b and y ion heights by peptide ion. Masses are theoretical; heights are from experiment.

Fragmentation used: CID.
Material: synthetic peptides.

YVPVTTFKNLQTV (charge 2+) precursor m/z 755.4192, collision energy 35
m/z = 263.139, abundance = 20, id = b2
m/z = 347.193, abundance = 10, id = y3
m/z = 459.260, abundance = 10, id = b4
m/z = 560.308, abundance = 10, id = b5
m/z = 574.320, abundance = 10, id = y5
m/z = 624.353, abundance = 999, id = y11^2
m/z = 646.356, abundance = 40, id = b11^2
m/z = 661.356, abundance = 10, id = b6
m/z = 696.880, abundance = 120, id = b12^2
m/z = 702.414, abundance = 40, id = y6
m/z = 808.424, abundance = 10, id = b7
m/z = 849.483, abundance = 50, id = y7
m/z = 936.519, abundance = 10, id = b8
m/z = 950.531, abundance = 40, id = y8
m/z = 1051.578, abundance = 80, id = y9
m/z = 1163.646, abundance = 40, id = b10
m/z = 1247.699, abundance = 80, id = y11
m/z = 1291.704, abundance = 60, id = b11

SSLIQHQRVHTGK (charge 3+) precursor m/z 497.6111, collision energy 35
m/z = 147.113, abundance = 30, id = y1
m/z = 175.071, abundance = 70, id = b2
m/z = 204.134, abundance = 20, id = y2
m/z = 271.158, abundance = 20, id = y5^2
m/z = 288.155, abundance = 80, id = b3
m/z = 305.182, abundance = 50, id = y3
m/z = 349.209, abundance = 30, id = y6^2
m/z = 401.239, abundance = 50, id = b4
m/z = 413.238, abundance = 140, id = y7^2
m/z = 442.241, abundance = 20, id = y4
m/z = 475.762, abundance = 70, id = b8^2
m/z = 481.768, abundance = 340, id = y8^2
m/z = 525.296, abundance = 20, id = b9^2
m/z = 529.298, abundance = 70, id = b5
m/z = 541.309, abundance = 20, id = y5
m/z = 545.797, abundance = 330, id = y9^2
m/z = 593.826, abundance = 350, id = b10^2
m/z = 602.339, abundance = 619, id = y10^2
m/z = 644.349, abundance = 50, id = b11^2
m/z = 658.881, abundance = 999, id = y11^2
m/z = 666.357, abundance = 40, id = b6
m/z = 672.860, abundance = 280, id = b12^2
m/z = 697.410, abundance = 20, id = y6
m/z = 702.397, abundance = 140, id = y12^2
m/z = 825.469, abundance = 10, id = y7

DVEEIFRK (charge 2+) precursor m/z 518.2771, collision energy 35
m/z = 215.103, abundance = 340, id = b2
m/z = 282.187, abundance = 30, id = y4^2
m/z = 303.214, abundance = 140, id = y2
m/z = 344.145, abundance = 160, id = b3
m/z = 346.708, abundance = 60, id = y5^2
m/z = 411.229, abundance = 739, id = y6^2
m/z = 445.224, abundance = 80, id = b7^2
m/z = 450.282, abundance = 699, id = y3
m/z = 460.764, abundance = 999, id = y7^2
m/z = 473.188, abundance = 350, id = b4
m/z = 563.366, abundance = 669, id = y4
m/z = 586.272, abundance = 60, id = b5
m/z = 692.409, abundance = 809, id = y5
m/z = 733.340, abundance = 10, id = b6
m/z = 821.452, abundance = 869, id = y6
m/z = 889.441, abundance = 180, id = b7

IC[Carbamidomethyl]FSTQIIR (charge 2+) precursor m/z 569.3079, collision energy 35
m/z = 175.119, abundance = 40, id = y1
m/z = 274.122, abundance = 300, id = b2
m/z = 288.203, abundance = 60, id = y2
m/z = 401.287, abundance = 40, id = y3
m/z = 421.190, abundance = 80, id = b3
m/z = 508.222, abundance = 20, id = b4
m/z = 512.766, abundance = 240, id = y8^2
m/z = 529.346, abundance = 50, id = y4
m/z = 630.393, abundance = 70, id = y5
m/z = 717.425, abundance = 260, id = y6
m/z = 737.329, abundance = 20, id = b6
m/z = 850.413, abundance = 50, id = b7
m/z = 864.494, abundance = 999, id = y7
m/z = 963.497, abundance = 60, id = b8
m/z = 1024.524, abundance = 30, id = y8

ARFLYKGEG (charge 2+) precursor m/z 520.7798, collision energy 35
m/z = 195.603, abundance = 40, id = y4^2
m/z = 205.082, abundance = 20, id = y2
m/z = 228.146, abundance = 80, id = b2
m/z = 262.103, abundance = 80, id = y3
m/z = 375.214, abundance = 60, id = b3
m/z = 390.198, abundance = 300, id = y4
m/z = 418.742, abundance = 290, id = b7^2
m/z = 483.264, abundance = 999, id = b8^2
m/z = 485.261, abundance = 20, id = y8^2
m/z = 488.298, abundance = 370, id = b4
m/z = 553.262, abundance = 150, id = y5
m/z = 651.361, abundance = 909, id = b5
m/z = 666.346, abundance = 40, id = y6
m/z = 779.456, abundance = 999, id = b6
m/z = 813.414, abundance = 130, id = y7
m/z = 836.478, abundance = 140, id = b7

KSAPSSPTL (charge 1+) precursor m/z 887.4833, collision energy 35
m/z = 330.202, abundance = 230, id = y3
m/z = 417.234, abundance = 100, id = y4
m/z = 471.256, abundance = 40, id = b5
m/z = 504.266, abundance = 40, id = y5
m/z = 558.288, abundance = 340, id = b6
m/z = 601.319, abundance = 999, id = y6
m/z = 655.341, abundance = 20, id = b7
m/z = 672.356, abundance = 400, id = y7
m/z = 756.389, abundance = 150, id = b8
m/z = 759.388, abundance = 100, id = y8

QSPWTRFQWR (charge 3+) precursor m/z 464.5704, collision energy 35
m/z = 216.098, abundance = 37, id = b2
m/z = 361.198, abundance = 111, id = y2
m/z = 396.717, abundance = 111, id = y5^2
m/z = 447.241, abundance = 407, id = y6^2
m/z = 489.257, abundance = 37, id = y3
m/z = 540.280, abundance = 111, id = y7^2
m/z = 588.807, abundance = 999, id = y8^2

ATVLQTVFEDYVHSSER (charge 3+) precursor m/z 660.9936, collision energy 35
m/z = 272.160, abundance = 40, id = b3
m/z = 357.680, abundance = 50, id = y6^2
m/z = 385.245, abundance = 90, id = b4
m/z = 391.194, abundance = 10, id = y3
m/z = 439.212, abundance = 40, id = y7^2
m/z = 478.226, abundance = 30, id = y4
m/z = 496.725, abundance = 50, id = y8^2
m/z = 513.303, abundance = 60, id = b5
m/z = 561.247, abundance = 70, id = y9^2
m/z = 614.351, abundance = 50, id = b6
m/z = 615.284, abundance = 60, id = y5
m/z = 634.781, abundance = 330, id = y10^2
m/z = 684.315, abundance = 280, id = y11^2
m/z = 713.419, abundance = 40, id = b7
m/z = 714.353, abundance = 30, id = y6
m/z = 734.839, abundance = 749, id = y12^2
m/z = 798.868, abundance = 849, id = y13^2
m/z = 855.410, abundance = 999, id = y14^2
m/z = 860.488, abundance = 20, id = b8
m/z = 877.416, abundance = 30, id = y7
m/z = 903.931, abundance = 40, id = b16^2
m/z = 904.944, abundance = 709, id = y15^2
m/z = 955.468, abundance = 10, id = y16^2

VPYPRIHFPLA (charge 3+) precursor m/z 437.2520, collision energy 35
m/z = 197.128, abundance = 10, id = b2
m/z = 300.192, abundance = 40, id = y3
m/z = 360.192, abundance = 40, id = b3
m/z = 427.256, abundance = 20, id = y7^2
m/z = 447.260, abundance = 20, id = y4
m/z = 475.782, abundance = 20, id = y8^2
m/z = 505.782, abundance = 220, id = b8^2
m/z = 554.309, abundance = 100, id = b9^2
m/z = 557.314, abundance = 190, id = y9^2
m/z = 605.840, abundance = 999, id = y10^2
m/z = 610.851, abundance = 350, id = b10^2

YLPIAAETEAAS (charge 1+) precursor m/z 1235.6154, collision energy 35
m/z = 558.329, abundance = 10, id = b5
m/z = 629.366, abundance = 30, id = b6
m/z = 678.294, abundance = 10, id = y7
m/z = 758.408, abundance = 60, id = b7
m/z = 859.456, abundance = 60, id = b8
m/z = 959.468, abundance = 140, id = y10
m/z = 988.499, abundance = 240, id = b9
m/z = 1059.536, abundance = 470, id = b10
m/z = 1130.573, abundance = 999, id = b11